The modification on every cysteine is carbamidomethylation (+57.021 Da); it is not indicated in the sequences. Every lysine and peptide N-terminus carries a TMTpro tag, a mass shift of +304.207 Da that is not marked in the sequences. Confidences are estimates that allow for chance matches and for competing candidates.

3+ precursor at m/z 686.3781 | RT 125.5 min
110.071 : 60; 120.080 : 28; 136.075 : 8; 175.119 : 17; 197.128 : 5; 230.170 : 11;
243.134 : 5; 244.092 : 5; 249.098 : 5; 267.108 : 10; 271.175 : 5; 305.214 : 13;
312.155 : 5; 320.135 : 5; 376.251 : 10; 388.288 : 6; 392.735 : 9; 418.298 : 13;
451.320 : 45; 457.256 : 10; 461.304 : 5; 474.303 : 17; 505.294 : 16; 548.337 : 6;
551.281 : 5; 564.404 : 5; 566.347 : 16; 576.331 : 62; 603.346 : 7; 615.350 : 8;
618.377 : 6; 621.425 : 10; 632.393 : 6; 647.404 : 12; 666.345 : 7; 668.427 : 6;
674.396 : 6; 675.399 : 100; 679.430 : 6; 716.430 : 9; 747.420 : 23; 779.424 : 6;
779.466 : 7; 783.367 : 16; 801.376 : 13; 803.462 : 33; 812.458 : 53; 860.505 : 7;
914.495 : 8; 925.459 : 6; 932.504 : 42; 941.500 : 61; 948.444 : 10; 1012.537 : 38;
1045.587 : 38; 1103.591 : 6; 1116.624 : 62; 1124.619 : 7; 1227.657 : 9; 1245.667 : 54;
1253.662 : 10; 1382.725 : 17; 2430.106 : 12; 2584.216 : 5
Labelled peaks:
175.12  y1
474.30  y4
603.35  y5
716.43  y6
803.46  y7
932.50  y8
1045.59  y9
1116.62  y10
1245.67  y11
1382.73  y12
376.25  b1
505.29  b2
576.33  b3
675.40  b4
812.46  b5
941.50  b6
1012.54  b7
271.18  y2-NH3
914.50  y8-H2O
1227.66  y11-H2O
548.34  a3
647.40  a4
243.13  int. LE
249.10  int. HE-H2O
267.11  int. HE
110.07  immonium H
305.21  whole tag
Suggested sequence: AEAVHEALESLESVLR
Conf.: 0.99
Modified residues: only the fixed ones
Chemical formula: C83[13C]7H150N22[15N]2O30
Monoisotopic mass: 2056.1125 Da
Share of listed intensity explained: 68%
Protein match: Utrophin (Utrn, E9Q6R7)
Species: Mus musculus
Order not fixed by the main ion series: S13-L15

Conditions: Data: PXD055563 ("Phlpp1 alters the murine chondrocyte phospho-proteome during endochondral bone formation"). This sample is of Mus musculus origin. For digestion, trypsin was used. The instrument in this experiment was Orbitrap Fusion Lumos.